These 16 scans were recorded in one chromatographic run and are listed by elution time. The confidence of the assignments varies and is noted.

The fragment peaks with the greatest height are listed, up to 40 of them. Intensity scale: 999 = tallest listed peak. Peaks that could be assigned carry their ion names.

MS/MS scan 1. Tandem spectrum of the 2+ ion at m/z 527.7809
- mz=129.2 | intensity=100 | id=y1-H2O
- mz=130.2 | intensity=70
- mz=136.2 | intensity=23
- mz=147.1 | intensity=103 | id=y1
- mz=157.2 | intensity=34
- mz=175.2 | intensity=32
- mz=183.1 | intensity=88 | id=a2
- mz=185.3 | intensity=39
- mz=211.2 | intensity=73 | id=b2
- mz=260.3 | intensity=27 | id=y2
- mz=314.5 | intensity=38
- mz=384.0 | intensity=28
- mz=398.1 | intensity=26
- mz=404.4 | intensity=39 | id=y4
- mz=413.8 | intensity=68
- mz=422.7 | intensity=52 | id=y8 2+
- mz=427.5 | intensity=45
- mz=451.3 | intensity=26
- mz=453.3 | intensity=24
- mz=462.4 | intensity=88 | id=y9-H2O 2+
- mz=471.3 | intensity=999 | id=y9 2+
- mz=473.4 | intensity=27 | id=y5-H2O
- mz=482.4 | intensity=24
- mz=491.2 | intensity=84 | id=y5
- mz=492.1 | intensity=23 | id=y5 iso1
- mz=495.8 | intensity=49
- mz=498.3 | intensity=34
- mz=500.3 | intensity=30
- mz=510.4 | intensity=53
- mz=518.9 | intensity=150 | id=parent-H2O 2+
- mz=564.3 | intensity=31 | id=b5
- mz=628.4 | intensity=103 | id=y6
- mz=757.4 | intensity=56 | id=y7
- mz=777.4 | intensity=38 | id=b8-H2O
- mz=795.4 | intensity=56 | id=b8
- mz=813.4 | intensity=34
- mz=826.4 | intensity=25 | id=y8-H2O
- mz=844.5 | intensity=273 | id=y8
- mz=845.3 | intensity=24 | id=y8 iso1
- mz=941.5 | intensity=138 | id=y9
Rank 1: LPSEHSGSLK
Est. probability: 0.99
Also possible: none
Molecular formula: C45H75N13O16; Theoretical neutral mass: 1053.5455 Da; Mass error: +1.7 ppm; Share of listed intensity explained: 79%

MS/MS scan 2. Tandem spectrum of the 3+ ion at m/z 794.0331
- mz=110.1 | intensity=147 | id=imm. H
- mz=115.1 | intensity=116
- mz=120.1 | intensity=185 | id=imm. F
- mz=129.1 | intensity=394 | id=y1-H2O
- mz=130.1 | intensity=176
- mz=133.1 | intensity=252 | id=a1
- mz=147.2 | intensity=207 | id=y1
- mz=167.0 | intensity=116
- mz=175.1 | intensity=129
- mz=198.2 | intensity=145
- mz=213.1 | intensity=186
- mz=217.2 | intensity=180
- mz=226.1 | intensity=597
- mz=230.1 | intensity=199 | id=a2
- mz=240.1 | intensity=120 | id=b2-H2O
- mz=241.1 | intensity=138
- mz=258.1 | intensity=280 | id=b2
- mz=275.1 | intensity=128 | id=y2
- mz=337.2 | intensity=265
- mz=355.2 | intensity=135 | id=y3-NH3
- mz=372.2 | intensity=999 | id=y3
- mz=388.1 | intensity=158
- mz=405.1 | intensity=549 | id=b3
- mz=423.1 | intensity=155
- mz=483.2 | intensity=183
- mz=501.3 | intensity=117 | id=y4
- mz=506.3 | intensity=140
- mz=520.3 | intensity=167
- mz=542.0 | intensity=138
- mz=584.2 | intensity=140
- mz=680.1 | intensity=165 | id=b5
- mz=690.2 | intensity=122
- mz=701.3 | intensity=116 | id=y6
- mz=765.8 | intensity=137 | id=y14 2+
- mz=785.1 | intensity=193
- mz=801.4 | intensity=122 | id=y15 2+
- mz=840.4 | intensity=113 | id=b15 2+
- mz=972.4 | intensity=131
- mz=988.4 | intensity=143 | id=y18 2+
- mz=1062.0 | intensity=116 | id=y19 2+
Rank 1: C(+57.02)PFC(+57.02)DVAHGRPVAPDAEEPQK
Est. probability: 0.99
Also possible: none
Molecular formula: C101H154N30O33S2; Theoretical neutral mass: 2379.0736 Da; Mass error: +1.6 ppm; Share of listed intensity explained: 56%

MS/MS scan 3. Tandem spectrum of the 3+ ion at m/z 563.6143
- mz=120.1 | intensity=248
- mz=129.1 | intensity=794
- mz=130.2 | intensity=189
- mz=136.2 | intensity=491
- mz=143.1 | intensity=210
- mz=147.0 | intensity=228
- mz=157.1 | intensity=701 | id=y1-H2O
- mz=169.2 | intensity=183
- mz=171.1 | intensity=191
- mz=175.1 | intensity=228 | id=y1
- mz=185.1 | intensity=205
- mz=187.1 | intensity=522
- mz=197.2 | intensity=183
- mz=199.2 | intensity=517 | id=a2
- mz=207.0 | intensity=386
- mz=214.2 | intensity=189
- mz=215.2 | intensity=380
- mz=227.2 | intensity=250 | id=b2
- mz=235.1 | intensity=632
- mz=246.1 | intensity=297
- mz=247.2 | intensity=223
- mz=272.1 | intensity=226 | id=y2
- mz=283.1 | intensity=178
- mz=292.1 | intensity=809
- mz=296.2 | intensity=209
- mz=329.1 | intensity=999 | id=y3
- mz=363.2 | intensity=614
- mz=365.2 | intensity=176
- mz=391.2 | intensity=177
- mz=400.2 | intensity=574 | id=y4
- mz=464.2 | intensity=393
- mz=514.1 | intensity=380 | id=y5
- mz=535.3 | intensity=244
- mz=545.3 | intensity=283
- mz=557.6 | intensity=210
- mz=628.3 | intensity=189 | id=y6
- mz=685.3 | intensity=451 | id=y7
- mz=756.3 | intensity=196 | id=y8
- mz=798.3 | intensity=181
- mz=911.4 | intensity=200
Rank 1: LITTM(+15.99)LDEAGNNAGPR
Est. probability: 0.99
Also possible: none
Molecular formula: C69H117N21O26S; Theoretical neutral mass: 1687.8199 Da; Mass error: +0.7 ppm; Share of listed intensity explained: 34%; Source protein: Uncharacterized protein (SPN3US_0043, G5DED6)

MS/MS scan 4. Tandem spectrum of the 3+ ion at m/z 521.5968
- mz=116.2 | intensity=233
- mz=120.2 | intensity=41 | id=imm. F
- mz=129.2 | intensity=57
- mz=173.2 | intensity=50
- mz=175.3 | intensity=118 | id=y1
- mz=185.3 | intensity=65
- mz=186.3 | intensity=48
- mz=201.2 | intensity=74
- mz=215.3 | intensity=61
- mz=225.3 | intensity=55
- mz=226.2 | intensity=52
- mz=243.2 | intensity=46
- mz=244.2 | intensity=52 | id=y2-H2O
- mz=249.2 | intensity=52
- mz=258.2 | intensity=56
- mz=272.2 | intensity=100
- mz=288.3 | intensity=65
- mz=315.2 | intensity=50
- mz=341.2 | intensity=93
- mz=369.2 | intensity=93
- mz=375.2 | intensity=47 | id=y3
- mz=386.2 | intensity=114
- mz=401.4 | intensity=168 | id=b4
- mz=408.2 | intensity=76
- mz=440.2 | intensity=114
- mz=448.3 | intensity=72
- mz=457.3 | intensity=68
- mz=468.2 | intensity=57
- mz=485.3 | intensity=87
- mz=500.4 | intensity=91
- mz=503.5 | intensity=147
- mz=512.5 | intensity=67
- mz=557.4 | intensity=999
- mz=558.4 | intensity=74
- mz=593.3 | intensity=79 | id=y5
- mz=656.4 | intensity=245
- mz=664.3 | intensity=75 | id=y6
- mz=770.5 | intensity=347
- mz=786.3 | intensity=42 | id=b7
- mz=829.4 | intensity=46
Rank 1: TQGNHTFLASMLSR
Est. probability: 0.90
Also possible: none
Molecular formula: C66H107N21O21S; Theoretical neutral mass: 1561.7671 Da; Mass error: +0.9 ppm; Share of listed intensity explained: 14%; Source protein: Uncharacterized protein (SPN3US_0263, G5DF06)

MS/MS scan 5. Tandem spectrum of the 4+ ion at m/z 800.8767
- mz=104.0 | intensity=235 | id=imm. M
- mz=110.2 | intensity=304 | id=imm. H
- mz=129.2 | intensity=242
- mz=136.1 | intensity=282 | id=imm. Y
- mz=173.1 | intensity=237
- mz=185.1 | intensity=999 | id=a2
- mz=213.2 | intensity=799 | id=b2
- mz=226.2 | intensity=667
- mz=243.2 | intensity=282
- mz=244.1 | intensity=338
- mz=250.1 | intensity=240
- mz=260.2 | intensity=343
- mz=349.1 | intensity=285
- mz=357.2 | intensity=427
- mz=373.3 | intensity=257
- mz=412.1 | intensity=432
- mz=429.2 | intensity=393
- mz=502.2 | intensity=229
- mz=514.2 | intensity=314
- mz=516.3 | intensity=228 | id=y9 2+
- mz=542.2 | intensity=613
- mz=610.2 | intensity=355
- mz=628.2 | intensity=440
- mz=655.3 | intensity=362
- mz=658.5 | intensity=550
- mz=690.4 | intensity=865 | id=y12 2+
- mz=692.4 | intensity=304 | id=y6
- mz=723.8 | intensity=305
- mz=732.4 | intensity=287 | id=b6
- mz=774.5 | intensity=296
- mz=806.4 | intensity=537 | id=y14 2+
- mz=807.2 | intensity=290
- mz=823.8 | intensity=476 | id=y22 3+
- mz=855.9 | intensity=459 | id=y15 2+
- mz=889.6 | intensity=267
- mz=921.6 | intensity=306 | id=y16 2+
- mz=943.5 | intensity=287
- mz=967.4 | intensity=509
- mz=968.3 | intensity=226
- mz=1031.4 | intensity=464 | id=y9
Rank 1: LVIENYPQGESEMVTMPNHPNKPEM(+15.99)GSR
Est. probability: 0.90
Also possible: none
Molecular formula: C135H214N38O46S3; Theoretical neutral mass: 3199.4737 Da; Mass error: +1.3 ppm; Share of listed intensity explained: 42%

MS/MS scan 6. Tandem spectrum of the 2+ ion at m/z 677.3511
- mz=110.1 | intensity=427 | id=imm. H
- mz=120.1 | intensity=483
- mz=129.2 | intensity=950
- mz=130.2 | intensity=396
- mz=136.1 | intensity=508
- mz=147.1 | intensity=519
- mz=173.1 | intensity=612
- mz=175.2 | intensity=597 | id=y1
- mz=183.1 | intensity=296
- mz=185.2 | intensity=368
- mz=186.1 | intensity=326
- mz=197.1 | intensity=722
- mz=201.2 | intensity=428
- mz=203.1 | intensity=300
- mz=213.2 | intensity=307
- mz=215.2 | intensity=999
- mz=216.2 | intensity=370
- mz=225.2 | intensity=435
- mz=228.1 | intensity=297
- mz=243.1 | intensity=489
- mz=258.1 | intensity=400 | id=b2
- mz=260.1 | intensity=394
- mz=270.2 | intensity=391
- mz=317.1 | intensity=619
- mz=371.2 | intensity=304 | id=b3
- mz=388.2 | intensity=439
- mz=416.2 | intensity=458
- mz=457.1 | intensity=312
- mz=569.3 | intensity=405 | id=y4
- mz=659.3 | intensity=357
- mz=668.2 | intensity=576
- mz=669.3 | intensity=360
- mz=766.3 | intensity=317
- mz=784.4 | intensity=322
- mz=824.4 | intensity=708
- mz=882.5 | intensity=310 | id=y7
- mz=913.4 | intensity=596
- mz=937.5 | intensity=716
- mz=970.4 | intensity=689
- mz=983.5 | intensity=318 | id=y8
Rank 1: EQLTDVVAHWR
Est. probability: 0.90
Also possible: none
Molecular formula: C60H92N18O18; Theoretical neutral mass: 1352.6837 Da; Mass error: +2.9 ppm; Share of listed intensity explained: 15%

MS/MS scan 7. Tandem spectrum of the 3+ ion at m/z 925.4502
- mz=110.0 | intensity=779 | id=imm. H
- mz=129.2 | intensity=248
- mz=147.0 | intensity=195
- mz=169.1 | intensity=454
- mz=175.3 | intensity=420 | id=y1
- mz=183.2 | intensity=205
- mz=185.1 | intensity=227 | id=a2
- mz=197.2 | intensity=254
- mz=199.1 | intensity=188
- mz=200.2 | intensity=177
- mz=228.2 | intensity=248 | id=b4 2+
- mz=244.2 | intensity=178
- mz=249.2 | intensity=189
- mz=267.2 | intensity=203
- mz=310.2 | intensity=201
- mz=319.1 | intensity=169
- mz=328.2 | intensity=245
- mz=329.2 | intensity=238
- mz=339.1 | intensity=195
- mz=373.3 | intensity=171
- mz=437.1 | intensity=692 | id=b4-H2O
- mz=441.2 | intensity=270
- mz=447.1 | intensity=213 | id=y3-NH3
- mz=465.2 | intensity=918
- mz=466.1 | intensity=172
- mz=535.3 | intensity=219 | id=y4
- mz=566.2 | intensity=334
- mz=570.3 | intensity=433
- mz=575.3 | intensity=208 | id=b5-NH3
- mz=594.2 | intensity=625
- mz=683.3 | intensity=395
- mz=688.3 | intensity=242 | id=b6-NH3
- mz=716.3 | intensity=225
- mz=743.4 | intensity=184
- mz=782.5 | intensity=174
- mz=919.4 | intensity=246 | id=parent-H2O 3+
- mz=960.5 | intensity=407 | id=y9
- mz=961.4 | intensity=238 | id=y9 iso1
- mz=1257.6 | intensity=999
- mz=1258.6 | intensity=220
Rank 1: LVQNHLEEM(+15.99)MPVIYTPTVGAAC(+57.02)ER
Est. probability: 0.35
Also possible: LVQNHLEEMM(+15.99)PVIYTPTVGAAC(+57.02)ER (0.25)

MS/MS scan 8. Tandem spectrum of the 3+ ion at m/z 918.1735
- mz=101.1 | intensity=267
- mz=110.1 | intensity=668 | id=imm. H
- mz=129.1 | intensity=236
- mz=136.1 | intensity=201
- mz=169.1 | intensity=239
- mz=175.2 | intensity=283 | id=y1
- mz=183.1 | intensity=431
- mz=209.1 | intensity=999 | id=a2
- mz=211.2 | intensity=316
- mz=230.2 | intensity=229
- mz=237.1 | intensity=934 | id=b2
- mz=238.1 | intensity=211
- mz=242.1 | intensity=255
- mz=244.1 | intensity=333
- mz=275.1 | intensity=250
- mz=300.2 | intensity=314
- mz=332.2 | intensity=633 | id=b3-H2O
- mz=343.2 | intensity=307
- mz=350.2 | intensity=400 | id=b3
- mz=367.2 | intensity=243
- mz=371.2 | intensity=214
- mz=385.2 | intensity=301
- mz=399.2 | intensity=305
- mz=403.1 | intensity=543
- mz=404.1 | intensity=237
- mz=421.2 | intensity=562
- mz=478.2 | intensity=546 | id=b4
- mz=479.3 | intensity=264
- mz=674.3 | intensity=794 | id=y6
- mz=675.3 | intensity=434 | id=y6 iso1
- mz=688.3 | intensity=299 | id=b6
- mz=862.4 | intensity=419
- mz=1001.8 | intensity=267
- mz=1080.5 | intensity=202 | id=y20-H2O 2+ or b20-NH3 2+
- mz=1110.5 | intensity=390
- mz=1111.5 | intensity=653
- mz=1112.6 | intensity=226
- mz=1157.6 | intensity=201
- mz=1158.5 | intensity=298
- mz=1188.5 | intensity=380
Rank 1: HVLQPLPLSSPAVIITQHM(+15.99)PPGFTR
Est. probability: 0.90
Also possible: none
Molecular formula: C126H202N34O33S; Theoretical neutral mass: 2751.4894 Da; Mass error: +3.4 ppm; Share of listed intensity explained: 41%

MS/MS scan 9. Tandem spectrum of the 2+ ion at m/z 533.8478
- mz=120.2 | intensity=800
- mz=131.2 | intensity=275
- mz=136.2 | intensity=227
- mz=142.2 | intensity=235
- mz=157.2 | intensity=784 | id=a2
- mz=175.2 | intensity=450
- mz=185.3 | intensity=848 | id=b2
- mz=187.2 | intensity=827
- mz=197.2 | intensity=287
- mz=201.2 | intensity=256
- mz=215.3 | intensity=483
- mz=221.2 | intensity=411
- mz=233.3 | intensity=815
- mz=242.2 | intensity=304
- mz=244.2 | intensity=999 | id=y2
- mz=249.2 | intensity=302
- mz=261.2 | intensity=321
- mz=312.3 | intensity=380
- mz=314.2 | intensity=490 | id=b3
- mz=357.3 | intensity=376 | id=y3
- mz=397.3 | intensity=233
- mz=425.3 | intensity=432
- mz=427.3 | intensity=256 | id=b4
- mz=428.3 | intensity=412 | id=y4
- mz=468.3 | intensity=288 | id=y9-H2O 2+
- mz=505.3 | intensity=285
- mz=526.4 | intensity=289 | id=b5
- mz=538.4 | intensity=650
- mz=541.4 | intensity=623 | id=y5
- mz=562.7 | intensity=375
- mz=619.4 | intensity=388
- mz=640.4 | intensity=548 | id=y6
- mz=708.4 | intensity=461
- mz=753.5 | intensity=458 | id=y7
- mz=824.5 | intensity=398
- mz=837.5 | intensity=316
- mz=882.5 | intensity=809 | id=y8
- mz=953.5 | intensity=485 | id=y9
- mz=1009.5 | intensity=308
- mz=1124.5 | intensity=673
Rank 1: LAELVLALPK
Est. probability: 0.99
Also possible: none
Molecular formula: C51H91N11O13; Theoretical neutral mass: 1065.6798 Da; Mass error: +1.2 ppm; Share of listed intensity explained: 41%; Source protein: Putative virion structural protein 6 (SPN3US_0062, G5DEF5)

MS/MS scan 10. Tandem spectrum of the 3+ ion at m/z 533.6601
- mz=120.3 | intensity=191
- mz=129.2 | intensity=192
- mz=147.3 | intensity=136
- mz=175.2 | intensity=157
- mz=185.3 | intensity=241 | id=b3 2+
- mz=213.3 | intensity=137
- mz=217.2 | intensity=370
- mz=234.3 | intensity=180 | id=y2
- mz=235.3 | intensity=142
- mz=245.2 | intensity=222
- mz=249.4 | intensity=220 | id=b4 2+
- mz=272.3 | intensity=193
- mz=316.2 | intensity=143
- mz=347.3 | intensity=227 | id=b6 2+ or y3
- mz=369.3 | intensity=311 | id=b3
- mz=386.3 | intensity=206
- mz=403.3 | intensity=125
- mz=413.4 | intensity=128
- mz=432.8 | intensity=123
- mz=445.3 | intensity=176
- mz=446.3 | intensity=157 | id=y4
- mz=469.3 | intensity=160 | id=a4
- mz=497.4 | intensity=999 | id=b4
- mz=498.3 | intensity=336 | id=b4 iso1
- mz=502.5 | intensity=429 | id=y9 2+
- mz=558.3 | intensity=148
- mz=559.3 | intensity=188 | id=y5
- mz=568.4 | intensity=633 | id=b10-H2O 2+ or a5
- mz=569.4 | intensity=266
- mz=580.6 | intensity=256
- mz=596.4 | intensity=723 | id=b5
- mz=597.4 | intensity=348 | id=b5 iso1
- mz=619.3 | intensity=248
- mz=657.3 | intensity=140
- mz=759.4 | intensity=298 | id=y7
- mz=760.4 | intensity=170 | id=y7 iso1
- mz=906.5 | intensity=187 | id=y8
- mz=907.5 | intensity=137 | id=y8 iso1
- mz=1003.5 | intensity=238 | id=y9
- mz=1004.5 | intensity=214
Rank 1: RIVQVPFAELVLSK
Est. probability: 0.99
Also possible: none
Molecular formula: C75H127N19O19; Theoretical neutral mass: 1597.9556 Da; Mass error: +1.8 ppm; Share of listed intensity explained: 61%

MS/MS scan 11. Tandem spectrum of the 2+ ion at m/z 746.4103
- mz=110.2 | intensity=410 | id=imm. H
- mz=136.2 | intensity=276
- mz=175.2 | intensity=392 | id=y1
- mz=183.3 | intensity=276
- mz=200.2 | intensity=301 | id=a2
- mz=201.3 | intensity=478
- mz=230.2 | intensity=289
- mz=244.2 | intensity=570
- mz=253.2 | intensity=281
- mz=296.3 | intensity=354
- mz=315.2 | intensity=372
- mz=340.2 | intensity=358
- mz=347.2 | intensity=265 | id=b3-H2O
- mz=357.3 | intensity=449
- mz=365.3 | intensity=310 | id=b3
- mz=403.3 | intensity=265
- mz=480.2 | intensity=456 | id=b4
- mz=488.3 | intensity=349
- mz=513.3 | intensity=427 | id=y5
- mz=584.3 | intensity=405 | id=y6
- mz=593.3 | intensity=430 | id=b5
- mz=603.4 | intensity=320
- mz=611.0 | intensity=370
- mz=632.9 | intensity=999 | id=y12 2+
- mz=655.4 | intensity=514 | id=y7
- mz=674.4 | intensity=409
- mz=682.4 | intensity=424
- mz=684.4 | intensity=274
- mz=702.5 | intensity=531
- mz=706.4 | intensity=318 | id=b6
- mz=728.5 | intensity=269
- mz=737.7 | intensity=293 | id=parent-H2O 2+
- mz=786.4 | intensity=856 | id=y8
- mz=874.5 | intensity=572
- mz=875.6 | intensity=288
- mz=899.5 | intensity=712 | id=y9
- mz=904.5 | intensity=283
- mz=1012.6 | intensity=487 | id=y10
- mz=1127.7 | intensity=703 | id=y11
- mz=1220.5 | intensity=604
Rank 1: NLHDLLMAAPAGLR
Est. probability: 0.99
Also possible: none
Molecular formula: C65H110N20O18S; Theoretical neutral mass: 1490.8028 Da; Mass error: +2.2 ppm; Share of listed intensity explained: 49%

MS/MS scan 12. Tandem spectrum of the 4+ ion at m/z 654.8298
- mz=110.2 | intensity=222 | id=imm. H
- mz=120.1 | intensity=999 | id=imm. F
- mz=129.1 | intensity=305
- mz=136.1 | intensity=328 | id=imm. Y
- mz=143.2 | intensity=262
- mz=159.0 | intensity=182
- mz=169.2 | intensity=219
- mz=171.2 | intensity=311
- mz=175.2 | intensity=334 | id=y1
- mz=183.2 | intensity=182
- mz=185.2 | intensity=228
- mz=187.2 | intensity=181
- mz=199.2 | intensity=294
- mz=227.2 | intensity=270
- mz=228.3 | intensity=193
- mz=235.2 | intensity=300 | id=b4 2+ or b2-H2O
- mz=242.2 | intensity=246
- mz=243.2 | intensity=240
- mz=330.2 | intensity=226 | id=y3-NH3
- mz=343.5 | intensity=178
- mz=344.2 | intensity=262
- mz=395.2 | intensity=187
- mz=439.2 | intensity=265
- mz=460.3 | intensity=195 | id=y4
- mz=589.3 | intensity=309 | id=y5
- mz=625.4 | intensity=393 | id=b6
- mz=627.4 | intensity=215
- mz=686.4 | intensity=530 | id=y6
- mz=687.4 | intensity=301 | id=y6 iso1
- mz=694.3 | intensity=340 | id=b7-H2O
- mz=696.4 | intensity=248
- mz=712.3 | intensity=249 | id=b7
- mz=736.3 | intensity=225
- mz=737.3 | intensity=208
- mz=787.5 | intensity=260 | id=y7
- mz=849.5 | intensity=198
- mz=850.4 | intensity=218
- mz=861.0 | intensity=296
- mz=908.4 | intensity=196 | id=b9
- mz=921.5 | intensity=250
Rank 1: DHDTGVSPVFAGGIEYAITPEIATR
Est. probability: 0.90
Also possible: none
Molecular formula: C116H178N30O39; Theoretical neutral mass: 2615.2867 Da; Mass error: +1.3 ppm; Share of listed intensity explained: 47%

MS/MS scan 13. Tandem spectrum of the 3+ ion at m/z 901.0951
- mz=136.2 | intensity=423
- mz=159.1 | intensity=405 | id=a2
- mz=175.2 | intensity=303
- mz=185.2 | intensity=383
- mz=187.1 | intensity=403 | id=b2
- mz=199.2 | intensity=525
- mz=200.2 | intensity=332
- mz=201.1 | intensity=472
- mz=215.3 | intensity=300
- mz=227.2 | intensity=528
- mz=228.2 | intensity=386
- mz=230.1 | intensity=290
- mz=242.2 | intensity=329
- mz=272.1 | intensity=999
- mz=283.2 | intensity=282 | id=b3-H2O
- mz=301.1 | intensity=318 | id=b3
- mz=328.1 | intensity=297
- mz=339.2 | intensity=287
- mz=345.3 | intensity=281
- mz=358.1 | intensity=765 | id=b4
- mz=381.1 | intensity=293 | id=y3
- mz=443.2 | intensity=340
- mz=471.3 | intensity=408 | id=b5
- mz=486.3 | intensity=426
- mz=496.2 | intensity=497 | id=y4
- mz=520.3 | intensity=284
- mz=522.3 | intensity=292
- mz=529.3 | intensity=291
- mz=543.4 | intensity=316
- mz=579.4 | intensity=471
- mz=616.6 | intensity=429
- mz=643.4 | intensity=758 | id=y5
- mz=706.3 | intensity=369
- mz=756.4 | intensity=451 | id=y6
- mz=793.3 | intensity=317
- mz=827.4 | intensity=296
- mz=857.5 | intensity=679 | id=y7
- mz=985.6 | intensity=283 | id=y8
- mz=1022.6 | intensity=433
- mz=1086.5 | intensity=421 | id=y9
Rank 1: DANGINSNETSASLQLTQTLFDM(+15.99)SK
Est. probability: 0.90
Also possible: none
Molecular formula: C111H181N31O45S; Theoretical neutral mass: 2700.2549 Da; Mass error: +3.2 ppm; Share of listed intensity explained: 36%

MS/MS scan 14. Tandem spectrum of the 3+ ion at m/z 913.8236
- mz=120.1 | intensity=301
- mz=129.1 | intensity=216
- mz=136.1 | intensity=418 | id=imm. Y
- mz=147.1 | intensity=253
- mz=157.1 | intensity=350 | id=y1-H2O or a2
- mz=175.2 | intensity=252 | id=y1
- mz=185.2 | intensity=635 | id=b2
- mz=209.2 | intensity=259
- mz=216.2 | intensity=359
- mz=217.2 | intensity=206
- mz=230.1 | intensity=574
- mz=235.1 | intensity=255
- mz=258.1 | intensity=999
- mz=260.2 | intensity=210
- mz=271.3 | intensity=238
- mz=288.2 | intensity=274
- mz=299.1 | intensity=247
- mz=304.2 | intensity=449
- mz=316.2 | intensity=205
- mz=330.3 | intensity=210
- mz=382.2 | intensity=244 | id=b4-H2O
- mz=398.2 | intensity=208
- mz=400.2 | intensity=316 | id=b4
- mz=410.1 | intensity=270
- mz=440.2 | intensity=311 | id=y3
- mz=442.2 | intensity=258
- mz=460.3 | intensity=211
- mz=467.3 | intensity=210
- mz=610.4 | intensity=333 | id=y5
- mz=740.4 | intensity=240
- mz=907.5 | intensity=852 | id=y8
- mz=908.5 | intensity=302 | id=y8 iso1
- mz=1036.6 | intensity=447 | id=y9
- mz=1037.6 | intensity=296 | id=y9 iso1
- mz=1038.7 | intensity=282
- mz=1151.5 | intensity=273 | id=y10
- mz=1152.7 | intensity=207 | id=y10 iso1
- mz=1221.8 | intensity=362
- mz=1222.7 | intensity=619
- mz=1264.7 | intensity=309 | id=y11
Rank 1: LASQIGAGLVGVM(+15.99)YVLDEPSIGLHQR
Est. probability: 0.90
Also possible: none
Molecular formula: C121H199N33O37S; Theoretical neutral mass: 2738.4425 Da; Mass error: +2.3 ppm; Share of listed intensity explained: 41%

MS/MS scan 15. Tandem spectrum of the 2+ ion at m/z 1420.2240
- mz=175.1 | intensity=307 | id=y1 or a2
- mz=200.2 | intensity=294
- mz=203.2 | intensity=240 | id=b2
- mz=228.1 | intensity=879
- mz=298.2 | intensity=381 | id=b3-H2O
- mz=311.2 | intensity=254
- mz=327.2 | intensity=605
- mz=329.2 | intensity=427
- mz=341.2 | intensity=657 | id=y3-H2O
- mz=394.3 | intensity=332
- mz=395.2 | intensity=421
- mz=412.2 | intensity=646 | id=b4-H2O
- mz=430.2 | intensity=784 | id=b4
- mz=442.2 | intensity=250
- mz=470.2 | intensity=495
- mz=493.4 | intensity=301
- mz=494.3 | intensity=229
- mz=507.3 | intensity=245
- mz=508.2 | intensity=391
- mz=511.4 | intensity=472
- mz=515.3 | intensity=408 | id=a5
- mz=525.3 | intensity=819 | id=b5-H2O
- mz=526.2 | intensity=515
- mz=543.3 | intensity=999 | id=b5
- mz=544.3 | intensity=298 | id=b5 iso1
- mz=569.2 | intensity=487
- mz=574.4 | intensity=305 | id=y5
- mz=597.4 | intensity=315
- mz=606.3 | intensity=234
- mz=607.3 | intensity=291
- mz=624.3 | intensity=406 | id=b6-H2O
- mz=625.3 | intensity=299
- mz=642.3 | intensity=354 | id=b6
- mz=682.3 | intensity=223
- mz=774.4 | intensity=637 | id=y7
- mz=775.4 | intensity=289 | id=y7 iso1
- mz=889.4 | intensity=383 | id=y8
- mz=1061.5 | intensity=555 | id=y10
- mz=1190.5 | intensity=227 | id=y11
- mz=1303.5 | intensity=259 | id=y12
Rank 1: TTINLVPENEVLNVLEGDDAETNALR
Est. probability: 0.90
Also possible: none
Molecular formula: C120H199N33O46; Theoretical neutral mass: 2838.4247 Da; Mass error: +3.1 ppm; Share of listed intensity explained: 53%

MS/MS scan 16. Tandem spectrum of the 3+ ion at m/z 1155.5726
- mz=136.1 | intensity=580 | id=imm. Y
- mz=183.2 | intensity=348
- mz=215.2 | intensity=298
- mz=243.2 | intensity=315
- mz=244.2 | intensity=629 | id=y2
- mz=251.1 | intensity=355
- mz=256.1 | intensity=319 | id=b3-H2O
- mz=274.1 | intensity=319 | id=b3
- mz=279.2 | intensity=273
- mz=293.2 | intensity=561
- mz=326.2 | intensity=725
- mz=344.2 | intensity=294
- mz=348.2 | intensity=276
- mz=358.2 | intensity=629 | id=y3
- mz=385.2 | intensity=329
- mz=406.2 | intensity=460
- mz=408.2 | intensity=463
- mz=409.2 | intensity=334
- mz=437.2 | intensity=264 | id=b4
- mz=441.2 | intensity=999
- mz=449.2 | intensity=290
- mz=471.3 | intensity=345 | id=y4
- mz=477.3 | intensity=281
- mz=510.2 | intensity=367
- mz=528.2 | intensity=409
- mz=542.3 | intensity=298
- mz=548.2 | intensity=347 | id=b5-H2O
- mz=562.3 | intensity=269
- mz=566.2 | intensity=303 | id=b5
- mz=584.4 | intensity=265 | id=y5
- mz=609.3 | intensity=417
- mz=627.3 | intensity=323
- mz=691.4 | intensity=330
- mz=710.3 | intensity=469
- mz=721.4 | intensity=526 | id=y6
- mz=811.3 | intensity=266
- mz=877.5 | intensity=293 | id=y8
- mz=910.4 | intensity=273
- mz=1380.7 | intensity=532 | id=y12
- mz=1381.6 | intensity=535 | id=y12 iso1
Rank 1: GTDYELEYALTPLDDSVTTPVFC(+57.02)GVHLINPK
Est. probability: 0.90
Also possible: none
Molecular formula: C156H238N36O51S; Theoretical neutral mass: 3463.6857 Da; Mass error: +3.0 ppm; Share of listed intensity explained: 37%; Source protein: Uncharacterized protein (SPN3US_0169, G5DER2)

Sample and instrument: In terms of species, the sample is from Salmonella phage SPN3US. Proteins were cut into peptides with trypsin. Instrument = Orbitrap Fusion Lumos. The fragment scans are low resolution (about ±0.5 m/z).